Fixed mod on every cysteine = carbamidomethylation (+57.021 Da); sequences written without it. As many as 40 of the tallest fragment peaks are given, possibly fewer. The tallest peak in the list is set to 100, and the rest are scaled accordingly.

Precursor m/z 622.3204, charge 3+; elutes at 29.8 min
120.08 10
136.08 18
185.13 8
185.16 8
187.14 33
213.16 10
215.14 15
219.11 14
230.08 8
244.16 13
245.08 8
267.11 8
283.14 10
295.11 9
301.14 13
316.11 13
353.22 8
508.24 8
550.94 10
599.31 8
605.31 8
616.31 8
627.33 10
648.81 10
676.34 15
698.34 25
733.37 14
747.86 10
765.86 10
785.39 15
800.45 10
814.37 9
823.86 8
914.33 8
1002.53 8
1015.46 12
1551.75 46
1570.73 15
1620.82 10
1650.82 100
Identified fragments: 599.31 [y5]; 648.81 [y11++]; 698.34 [y12++ +V]; 747.86 [y13++ +V]; 1551.75 [y14 +G]; 1650.82 [y15 +V]; 550.94 [y15+++]; 215.14 [b2 +TI]; 353.22 [b4-H2O]; 187.14 [a2]; 616.31 [parent-H2O+++]; 213.16 [IV internal]
Candidates:
1. TIVGVVEACHSLGVMHR - 90%
Elemental formula: C79H133N25O23S2; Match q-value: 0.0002; Observed mass: 1863.939 Da; Order not shown by the fragments: T1-I2, E7-L12, G13-R17

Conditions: Taxonomy: Actinidia chinensis. Experimental condition: material: extracellular vesicles from pollen; treatment: germinated pollen; medium: germination medium (10% sucrose, boric acid, calcium nitrate). The protein sample was treated with trypsin for digestion. Analysis was carried out on TripleTOF 6600.